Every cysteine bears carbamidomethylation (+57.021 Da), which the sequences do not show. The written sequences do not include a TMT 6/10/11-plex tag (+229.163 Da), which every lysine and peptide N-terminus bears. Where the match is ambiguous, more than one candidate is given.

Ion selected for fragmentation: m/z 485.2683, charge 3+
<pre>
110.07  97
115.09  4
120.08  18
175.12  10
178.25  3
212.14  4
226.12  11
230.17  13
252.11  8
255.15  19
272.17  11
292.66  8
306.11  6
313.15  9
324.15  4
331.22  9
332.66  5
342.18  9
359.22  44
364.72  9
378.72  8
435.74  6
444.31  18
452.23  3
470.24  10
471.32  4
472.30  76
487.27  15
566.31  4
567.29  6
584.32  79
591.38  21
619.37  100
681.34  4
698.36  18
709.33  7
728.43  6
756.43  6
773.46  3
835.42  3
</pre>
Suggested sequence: EIFHNPQSPR (prob. 99%)
PTMs: only the fixed ones; Calculated monoisotopic mass: 1452.7677 Da; Mass error: +10.6 ppm; Share of listed intensity explained: 93%; Taxon: Desulfitobacterium hafniense; Order not shown by the fragments: Q7-S8
Ions assigned:
| m/z | ion |
|---|---|
| 619.37 | b3 |
| 110.07 | H immonium |
| 584.32 | y5 |
| 472.30 | b2 |
| 359.22 | b1 |
| 591.38 | a3 |
| 255.15 | y2-NH3 |
| 698.36 | y6 |
| 120.08 | F immonium |
| 444.31 | a2 |
| 487.27 | y4 |
| 230.17 | tag ion |
| 272.17 | y2 |
| 226.12 | int(PQ) |
| 175.12 | y1 |
| 470.24 | y4-NH3 |
| 313.15 | int(PQS) |
| 342.18 | y3-NH3 |
| 331.22 | a1 |
| 378.72 | b4 2+ |
| 252.11 | int(HN) |
| 292.66 | y5 2+ |
| 567.29 | y5-NH3 |
| 435.74 | b5 2+ |
| 756.43 | b4 |
| 728.43 | a4 |
| 681.34 | y6-NH3 |
| 566.31 | y5-H2O |
| 835.42 | y7 |

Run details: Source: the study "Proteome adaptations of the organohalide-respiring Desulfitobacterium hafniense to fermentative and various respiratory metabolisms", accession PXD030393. The sample under study is from Desulfitobacterium hafniense DCB-2. Conditions of this sample: strain: DCB-2; material: cells; extract: OFF-Gel peptide fraction; fraction: 09. The digestion used trypsin. The spectra come from Orbitrap Fusion Lumos, and fragmentation was by HCD.